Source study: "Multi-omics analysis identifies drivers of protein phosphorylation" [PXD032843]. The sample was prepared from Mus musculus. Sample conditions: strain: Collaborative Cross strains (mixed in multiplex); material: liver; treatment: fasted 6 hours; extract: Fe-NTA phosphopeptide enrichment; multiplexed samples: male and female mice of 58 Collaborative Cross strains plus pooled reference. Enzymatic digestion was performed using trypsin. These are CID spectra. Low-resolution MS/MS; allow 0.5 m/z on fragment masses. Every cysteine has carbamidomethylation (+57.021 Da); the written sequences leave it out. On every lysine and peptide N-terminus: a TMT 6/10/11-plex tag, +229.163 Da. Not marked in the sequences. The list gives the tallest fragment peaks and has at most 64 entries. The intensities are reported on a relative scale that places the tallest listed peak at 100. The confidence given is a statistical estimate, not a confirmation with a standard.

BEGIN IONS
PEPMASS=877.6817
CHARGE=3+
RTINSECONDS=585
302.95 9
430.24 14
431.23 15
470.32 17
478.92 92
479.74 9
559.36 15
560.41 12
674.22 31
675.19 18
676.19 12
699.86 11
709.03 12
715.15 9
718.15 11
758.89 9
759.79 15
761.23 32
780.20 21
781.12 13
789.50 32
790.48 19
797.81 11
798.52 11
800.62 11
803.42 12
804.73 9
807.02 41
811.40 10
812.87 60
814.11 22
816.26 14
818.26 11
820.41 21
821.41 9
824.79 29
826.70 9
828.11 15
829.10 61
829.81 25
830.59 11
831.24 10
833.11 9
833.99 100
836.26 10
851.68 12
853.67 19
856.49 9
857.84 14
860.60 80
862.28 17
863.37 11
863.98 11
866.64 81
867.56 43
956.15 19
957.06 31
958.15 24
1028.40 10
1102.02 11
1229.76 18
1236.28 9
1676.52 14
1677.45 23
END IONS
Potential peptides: {"AEPM[Oxidation]DT[Phospho]DDNSNCPGQNEQQR": "45%", "AEPM[Oxidation]DTDDNS[Phospho]NCPGQNEQQR": "45%"}
Protein: Mediator of RNA polymerase II transcription subunit 7 (Med7, Q9CZB6)
Protein positions: 186-205
Protein's organism: Mus musculus
Neutral mass: 2630.023 Da
Annotated peaks (first sequence): 302.95 = y2 | 430.24 = b2 | 431.23 = y3 | 478.92 = y8²⁺ | 674.22 = y5 or b4 | 789.50 = b12-H3PO4²⁺ or b5 | 829.10 = b12-H2O²⁺ | 831.24 = y14²⁺ | 866.64 = b14-H3PO4²⁺ | 956.15 = y8